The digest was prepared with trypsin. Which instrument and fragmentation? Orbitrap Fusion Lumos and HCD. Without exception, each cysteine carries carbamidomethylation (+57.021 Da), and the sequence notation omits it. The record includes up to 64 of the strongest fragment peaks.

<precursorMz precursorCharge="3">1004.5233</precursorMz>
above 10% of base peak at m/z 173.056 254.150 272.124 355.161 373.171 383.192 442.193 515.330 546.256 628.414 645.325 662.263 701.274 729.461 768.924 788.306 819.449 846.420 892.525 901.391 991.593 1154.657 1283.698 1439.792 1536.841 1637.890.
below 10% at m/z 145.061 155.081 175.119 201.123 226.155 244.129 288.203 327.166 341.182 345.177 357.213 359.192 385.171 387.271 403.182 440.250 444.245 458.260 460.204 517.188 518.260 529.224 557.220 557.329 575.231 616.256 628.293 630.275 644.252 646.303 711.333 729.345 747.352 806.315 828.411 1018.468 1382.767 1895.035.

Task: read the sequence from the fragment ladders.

The uncharged mass of the precursor at m/z 1004.5233 (3+) is 3010.548 Da.

y series, C-terminal end first, starting from the mass of water plus a proton (19.018):
y1 175.119: +156.101 = R
y2 288.203: +113.084 = L/I
y3 387.271: +99.068 = V
y4 515.330: +128.059 = Q
y5 628.414: +113.084 = L/I
y6 729.461: +101.047 = T
y7 892.525: +163.064 = Y
y8 991.593: +99.068 = V
y9 1154.657: +163.064 = Y
y10 1283.698: +129.041 = E
y11 1382.767: +99.069 = V
y12 1439.792: +57.025 = G
y13 1536.841: +97.049 = P
y14 1637.890: +101.049 = T
y 1895.035: +257.145 = a gap that could be E + K, or R + T
Step from the final y ion to the whole peptide (MH+): 1116.52 = a gap, not read here

b ladder, read from the N-terminal end, beginning with a proton (1.007):
b 173.056: +172.049 = a gap that could be D + G
b 272.124: +99.068 = V
b 373.171: +101.047 = T
b 460.204: +87.033 = S
b 575.231: +115.027 = D
b 662.263: +87.032 = S
b 806.315: +144.052 = a gap that could be G + S
b 1018.468: +212.153 = a gap that could be L/I + V

Given the precursor mass, the b ion at 1018.468 and the y ion at 1895.035 break bonds that are 99.06 apart: V

Together the steps give [gap 172.049]VTSDS[gap 144.052][gap 212.153]V[gap 257.145]TPGVEYVYTLQVLR, with each open stretch written as its mass. Read L as L or I.

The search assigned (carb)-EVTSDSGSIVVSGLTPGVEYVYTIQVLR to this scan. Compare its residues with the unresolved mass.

The gap of 172.049 is (carb)-E, calculated 172.048.
The gap of 144.052 is GS, calculated 144.053.
The gap of 212.153 is IV, calculated 212.152.
The gap of 257.145 is SGL, calculated 257.138.
Calculated mass 3010.550 Da; observed 3010.548 Da.

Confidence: 90%
Peaks accounted for: 1536.841 is y13; 892.525 is y7; 768.924 is y13 2+; 173.056 is b1; 1283.698 is y10; 272.124 is b2; 1154.657 is y9; 991.593 is y8; 729.461 is y6; 373.171 is b3; 442.193 is b4-H2O; 515.330 is y4; 383.192 is internal-PGVE; 901.391 is b9-H2O; 788.306 is b8-H2O; 662.263 is b6; 355.161 is b3-H2O; 1637.890 is y14; 628.414 is y5; 1439.792 is y12; 819.449 is y14 2+; 645.325 is internal-PGVEYV; 254.150 is internal-PGV; 546.256 is internal-PGVEY; 701.274 is b7-H2O; 145.061 is a1; 175.119 is y1; 288.203 is y2; 359.192 is internal-SGLT; 387.271 is y3; 155.081 is internal-PG; 1018.468 is b10; 806.315 is b8; 575.231 is b5; 201.123 is internal-VT; 1382.767 is y11; 403.182 is internal-VTSD; 345.177 is a3; 557.220 is b5-H2O; 357.213 is internal-GSIV; 1895.035 is y17; 460.204 is b4; 244.129 is a2; 644.252 is b6-H2O